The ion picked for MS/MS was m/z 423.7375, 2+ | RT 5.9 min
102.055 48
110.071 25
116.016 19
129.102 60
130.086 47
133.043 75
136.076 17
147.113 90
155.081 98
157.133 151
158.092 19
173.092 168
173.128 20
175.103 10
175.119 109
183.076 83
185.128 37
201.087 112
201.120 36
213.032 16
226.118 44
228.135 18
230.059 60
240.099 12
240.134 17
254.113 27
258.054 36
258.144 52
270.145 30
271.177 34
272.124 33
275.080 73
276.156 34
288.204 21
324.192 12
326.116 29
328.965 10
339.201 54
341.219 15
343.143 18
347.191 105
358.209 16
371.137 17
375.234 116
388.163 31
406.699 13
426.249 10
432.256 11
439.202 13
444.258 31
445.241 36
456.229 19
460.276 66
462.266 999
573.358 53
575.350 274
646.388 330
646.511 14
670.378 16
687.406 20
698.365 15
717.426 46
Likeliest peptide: EAAISSLR
ID confidence: 0.99
Runners-up: none found
Formula: C35H63N11O13 | Calculated monoisotopic mass: 845.4607 Da | Intensity explained: 65% | Bonds covered: 7 of 7 | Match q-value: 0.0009 | Order not shown by the fragments: none
Explained peaks: a1 102.055, int AI-CO 157.133, y1-NH3 158.092, a2 173.092, y1 175.119, b2-H2O 183.076, int AI 185.128, b2 201.087, b3-H2O 254.113, y2-NH3 271.177, b3 272.124, y2 288.204, y3-NH3 358.209, y3 375.234, y4-H2O 444.258, y4-NH3 445.241, y4 462.266, y5 575.350, y6 646.388, y7 717.426

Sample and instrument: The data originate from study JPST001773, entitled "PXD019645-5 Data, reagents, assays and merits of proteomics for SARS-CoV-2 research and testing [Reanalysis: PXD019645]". The enzyme used for digestion was trypsin. Instrument = Orbitrap Fusion Lumos.